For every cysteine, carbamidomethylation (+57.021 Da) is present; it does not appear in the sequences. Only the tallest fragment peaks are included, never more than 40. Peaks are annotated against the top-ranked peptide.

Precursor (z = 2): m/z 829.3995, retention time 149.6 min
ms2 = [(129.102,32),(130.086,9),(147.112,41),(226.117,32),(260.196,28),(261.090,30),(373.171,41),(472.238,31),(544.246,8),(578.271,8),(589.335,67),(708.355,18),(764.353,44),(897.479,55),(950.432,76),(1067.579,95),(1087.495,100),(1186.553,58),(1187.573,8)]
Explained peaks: 1087.495 -> y9; 950.432 -> y8; 1186.553 -> y10; 764.353 -> y7; 373.171 -> b4; 147.112 -> y1; 129.102 -> y1-H2O; 226.117 -> b3-H2O; 472.238 -> b5; 708.355 -> b7; 130.086 -> y1-NH3; 578.271 -> y6; 544.246 -> y9++
Shortlist:
1. GSVEVVHWWTSGGEK | confident, 99%
Mass error: -3.1 ppm | Intensity explained: 64% | Cleavages seen: 7 of 14 | Protein: Mannose/glucose ABC transporter, glucose-binding periplasmic protein (gtsA, Q88P38) | Organism: Pseudomonas putida | Measured neutral mass: 1656.784 Da

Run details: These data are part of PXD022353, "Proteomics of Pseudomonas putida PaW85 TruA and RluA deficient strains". The sample was prepared from Pseudomonas putida KT2440. Proteins were cut into peptides with trypsin. Instrument | LTQ Orbitrap XL.